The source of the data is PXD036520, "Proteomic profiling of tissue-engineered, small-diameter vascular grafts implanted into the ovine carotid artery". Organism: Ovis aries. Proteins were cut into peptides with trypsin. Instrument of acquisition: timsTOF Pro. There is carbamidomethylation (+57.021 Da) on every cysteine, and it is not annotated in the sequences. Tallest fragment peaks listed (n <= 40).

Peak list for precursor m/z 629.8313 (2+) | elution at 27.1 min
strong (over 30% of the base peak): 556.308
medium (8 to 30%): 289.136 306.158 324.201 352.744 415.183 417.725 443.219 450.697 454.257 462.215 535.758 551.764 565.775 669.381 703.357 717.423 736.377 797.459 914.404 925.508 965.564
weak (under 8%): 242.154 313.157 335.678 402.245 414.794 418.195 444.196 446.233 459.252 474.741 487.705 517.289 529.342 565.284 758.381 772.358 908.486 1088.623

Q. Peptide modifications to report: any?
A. Modifications to report: none.

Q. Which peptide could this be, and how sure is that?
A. WFQQLPGSAPK
Probability correct: 99%

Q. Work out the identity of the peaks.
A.
m/z 306.158: a2
m/z 444.196: b3-H2O
m/z 454.257: y9-H2O++
m/z 459.252: y5
m/z 462.215: b3
m/z 556.308: y6
m/z 669.381: y7
m/z 703.357: b5
m/z 797.459: y8
m/z 908.486: y9-NH3
m/z 925.508: y9

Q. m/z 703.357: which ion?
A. You are looking at b5 at m/z 703.357, which corresponds to the first 5 residues (WFQQL), charge 1+.